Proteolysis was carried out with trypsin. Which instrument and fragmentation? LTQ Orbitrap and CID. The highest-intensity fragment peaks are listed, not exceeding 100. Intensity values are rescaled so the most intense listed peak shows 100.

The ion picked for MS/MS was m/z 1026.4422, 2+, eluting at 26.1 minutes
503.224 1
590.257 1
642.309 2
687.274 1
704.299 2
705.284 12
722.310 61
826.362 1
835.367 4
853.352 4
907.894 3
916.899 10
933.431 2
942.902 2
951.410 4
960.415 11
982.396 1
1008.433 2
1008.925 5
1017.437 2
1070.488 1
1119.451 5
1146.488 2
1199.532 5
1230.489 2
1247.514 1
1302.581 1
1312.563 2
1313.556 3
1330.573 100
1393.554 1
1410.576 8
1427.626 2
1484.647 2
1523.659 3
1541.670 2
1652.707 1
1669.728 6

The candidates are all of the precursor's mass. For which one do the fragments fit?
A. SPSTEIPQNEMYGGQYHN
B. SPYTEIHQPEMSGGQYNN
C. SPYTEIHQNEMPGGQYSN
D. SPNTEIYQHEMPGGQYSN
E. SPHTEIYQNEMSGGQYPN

D - SPNTEIYQHEMPGGQYSN. Looking at matched b and y ions, we get 1 for A, 1 for B, 13 for C, 20 for D and 7 for E.

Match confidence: near certain, 99%
Ions assigned: 722.310 [y(7)], 853.352 [y(8)], 982.396 [y(9)], 1119.451 [y(10)], 1247.514 [y(11)], 1410.576 [y(12)], 1523.659 [y(13)], 1652.707 [y(14)], 642.309 [b(6)], 933.431 [b(8)], 1070.488 [b(9)], 1199.532 [b(10)], 1330.573 [b(11)], 1427.626 [b(12)], 1484.647 [b(13)], 1541.670 [b(14)], 1669.728 [b(15)], 835.367 [b(15) 2+], 916.899 [b(16) 2+], 960.415 [b(17) 2+], 704.299 [y(7)-H2O], 705.284 [y(7)-NH3], 1230.489 [y(11)-NH3], 1393.554 [y(12)-NH3], 1312.563 [b(11)-H2O], 1313.556 [b(11)-NH3], 826.362 [b(15)-H2O 2+], 907.894 [b(16)-H2O 2+], 951.410 [b(17)-H2O 2+], 1302.581 [a(11)], 1017.437 [precursor-H2O 2+], 503.224 [internal PGGQY], 590.257 [internal PGGQYS]